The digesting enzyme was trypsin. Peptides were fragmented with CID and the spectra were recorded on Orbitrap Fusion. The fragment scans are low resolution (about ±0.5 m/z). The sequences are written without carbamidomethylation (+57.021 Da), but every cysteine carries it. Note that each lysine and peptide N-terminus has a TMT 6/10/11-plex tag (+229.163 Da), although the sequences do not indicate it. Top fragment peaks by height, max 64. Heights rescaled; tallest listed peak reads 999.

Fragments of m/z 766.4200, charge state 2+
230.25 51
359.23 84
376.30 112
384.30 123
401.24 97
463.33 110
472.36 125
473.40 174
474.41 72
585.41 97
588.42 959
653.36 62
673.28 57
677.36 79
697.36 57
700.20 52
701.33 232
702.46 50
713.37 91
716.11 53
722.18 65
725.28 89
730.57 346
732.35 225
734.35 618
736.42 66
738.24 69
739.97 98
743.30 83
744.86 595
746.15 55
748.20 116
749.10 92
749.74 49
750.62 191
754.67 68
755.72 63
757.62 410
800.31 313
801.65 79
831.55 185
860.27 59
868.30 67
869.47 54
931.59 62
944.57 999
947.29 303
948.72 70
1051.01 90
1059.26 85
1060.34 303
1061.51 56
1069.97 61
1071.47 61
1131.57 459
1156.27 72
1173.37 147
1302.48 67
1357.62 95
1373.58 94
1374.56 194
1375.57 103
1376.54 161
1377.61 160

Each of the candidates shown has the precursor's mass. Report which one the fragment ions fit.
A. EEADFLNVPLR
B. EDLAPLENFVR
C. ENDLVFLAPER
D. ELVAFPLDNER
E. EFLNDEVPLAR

C = ENDLVFLAPER.

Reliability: 99%
Fragment assignments:
y3	401.24
y4	472.36
y5	585.41
y6	732.35
y7	831.55
y8	944.57
y10	1173.37
b1	359.23
b2	473.40
b3	588.42
b4	701.33
b5	800.31
b6	947.29
b7	1060.34
b8	1131.57
b10	1357.62
a4	673.28
p-H2O++	757.62
b2 isotope	474.41
b4 isotope	702.46
b7 isotope	1061.51